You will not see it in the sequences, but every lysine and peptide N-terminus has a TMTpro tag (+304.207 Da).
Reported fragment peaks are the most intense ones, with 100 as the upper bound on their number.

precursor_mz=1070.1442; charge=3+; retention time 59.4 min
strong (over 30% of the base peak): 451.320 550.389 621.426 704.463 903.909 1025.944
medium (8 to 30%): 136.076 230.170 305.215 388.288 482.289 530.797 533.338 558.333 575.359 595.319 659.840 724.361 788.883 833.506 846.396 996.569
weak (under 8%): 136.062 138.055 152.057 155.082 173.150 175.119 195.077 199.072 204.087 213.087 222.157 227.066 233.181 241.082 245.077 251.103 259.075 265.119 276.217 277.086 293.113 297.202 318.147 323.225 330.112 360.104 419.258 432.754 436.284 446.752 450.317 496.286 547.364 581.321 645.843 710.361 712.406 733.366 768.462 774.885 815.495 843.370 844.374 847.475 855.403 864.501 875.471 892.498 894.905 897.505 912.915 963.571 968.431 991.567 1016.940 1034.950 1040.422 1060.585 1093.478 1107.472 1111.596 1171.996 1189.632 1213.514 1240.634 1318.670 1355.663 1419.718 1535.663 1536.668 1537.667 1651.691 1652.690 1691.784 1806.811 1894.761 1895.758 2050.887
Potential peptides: {"NRPGYVS[+79.9663]EEEEDDEDYEM[+15.9949]AVK": "firm"}
Modifications: phosphorylation on S7 and oxidation on M18
Molecular formula: C120[13C]14H205N28[15N]4O54PS
Calculated mass: 3207.4088 Da
Intensity explained: 69%
Fragment annotation: 136.076 -> immonium Y, 155.082 -> PG internal, 227.066 -> ED-H2O internal, 245.077 -> ED internal, 259.075 -> EM[+15.9949]-H2O internal, 265.119 -> YE-CO internal, 277.086 -> EM[+15.9949] internal, 293.113 -> YE internal, 305.215 -> cleaved tag, 318.147 -> PGY internal, 360.104 -> EDD internal, 419.258 -> b(1), 446.752 -> b(5)^2+, 451.320 -> y(1), 496.286 -> b(6)^2+, 547.364 -> a(2), 550.389 -> y(2), 558.333 -> b(2)-NH3, 575.359 -> b(2), 595.319 -> b(8)-H3PO4^2+, 621.426 -> y(3), 659.840 -> b(9)-H3PO4^2+, 704.463 -> y(4)-CH4SO, 712.406 -> b(4)-NH3, 724.361 -> b(10)-H3PO4^2+, 768.462 -> y(4), 788.883 -> b(11)-H3PO4^2+, 833.506 -> y(5)-CH4SO, 846.396 -> b(12)-H3PO4^2+, 864.501 -> a(5), 875.471 -> b(5)-NH3, 892.498 -> b(5), 897.505 -> y(5), 903.909 -> b(13)-H3PO4^2+, 963.571 -> a(6), 968.431 -> b(14)-H3PO4^2+, 991.567 -> b(6), 996.569 -> y(6)-CH4SO, 1025.944 -> y(14)^2+, 1107.472 -> b(16)-H3PO4^2+, 1111.596 -> y(7)-CH4SO, 1171.996 -> b(17)-H3PO4^2+, 1189.632 -> b(8)-H3PO4, 1240.634 -> y(8)-CH4SO, 1318.670 -> b(9)-H3PO4, 1355.663 -> y(9)-CH4SO, 1691.784 -> b(12)-H3PO4, 1806.811 -> b(13)-H3PO4

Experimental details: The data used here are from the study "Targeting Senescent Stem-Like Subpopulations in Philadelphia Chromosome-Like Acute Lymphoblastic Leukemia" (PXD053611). Sample from Mus musculus. Cells were lysed, digested, desalted and labelled with TMT16, then pooled. The pool was separated by high-pH HPLC into 40 fractions concatenated to 20. Phosphopeptides were enriched with TiO2 and analysed on a Q Exactive HF. Sample conditions: run type: fraction series; material: leukemia cells from xenograft; health: CRLF2-rearranged Ph-like B-cell acute lymphoblastic leukemia; treatment: ruxolitinib in vivo; extract: TiO2 phosphopeptide enrichment; mixed channels: ruxolitinib 0, 3, 7, 28, 56 days in two xenograft models; fraction: 9. Peptides were generated by digestion with trypsin. Acquisition: HCD on Q Exactive HF.